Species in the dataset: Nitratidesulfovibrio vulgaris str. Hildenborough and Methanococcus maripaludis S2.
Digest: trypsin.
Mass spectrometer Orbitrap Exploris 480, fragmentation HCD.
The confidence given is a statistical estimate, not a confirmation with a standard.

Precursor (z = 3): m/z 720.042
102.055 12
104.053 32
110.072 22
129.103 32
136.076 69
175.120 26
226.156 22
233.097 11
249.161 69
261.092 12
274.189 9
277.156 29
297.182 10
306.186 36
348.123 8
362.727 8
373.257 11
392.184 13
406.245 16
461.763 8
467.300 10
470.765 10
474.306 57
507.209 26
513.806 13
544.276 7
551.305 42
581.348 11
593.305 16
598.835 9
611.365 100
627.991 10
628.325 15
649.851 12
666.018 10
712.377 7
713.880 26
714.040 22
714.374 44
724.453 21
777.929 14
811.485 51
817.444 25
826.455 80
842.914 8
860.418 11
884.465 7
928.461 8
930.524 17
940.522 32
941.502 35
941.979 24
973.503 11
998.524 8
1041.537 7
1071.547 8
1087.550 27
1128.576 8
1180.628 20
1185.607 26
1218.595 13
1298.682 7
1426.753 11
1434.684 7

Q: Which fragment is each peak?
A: 175.120 is y1 +R | 274.189 is y2 +V | 373.257 is y3 +V | 474.306 is y4 +T | 611.365 is y5 +H | 306.186 is y5²⁺ | 724.453 is y6 +I | 362.727 is y6²⁺ | 811.485 is y7 +S | 406.245 is y7²⁺ | 940.522 is y8 +E | 470.765 is y8²⁺ | 1128.576 is y10 +GM | 1185.607 is y11 +G | 593.305 is y11²⁺ | 1298.682 is y12 +L | 649.851 is y12²⁺ | 1426.753 is y14 +GA | 713.880 is y14²⁺ | 777.929 is y15²⁺ +K | 826.455 is y16²⁺ +P | 627.991 is y18³⁺ +DD | 277.156 is b2 +YL | 392.184 is b3 +D | 507.209 is b4 +D | 860.418 is b8 | 973.503 is b9 +L | 1087.550 is b11 +GG | 544.276 is b11²⁺ | 1218.595 is b12 +M | 842.914 is b16²⁺ | 297.182 is y5-H2O²⁺ | 461.763 is y8-H2O²⁺ | 817.444 is y16-H2O²⁺ | 249.161 is a2 | 714.040 is precursor-H2O³⁺ | 226.156 is int. PK | 233.097 is int. ME-CO | 261.092 is int. ME | 348.123 is int. MES | 467.300 is int. PKGAL | 102.055 is imm E | 104.053 is imm M | 110.072 is imm H | 136.076 is imm Y | 628.325 is y18³⁺ M+1 | 714.374 is precursor-H2O³⁺ M+1

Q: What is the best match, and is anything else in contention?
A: YLDDPKGALGGMESIHTVVR [99%]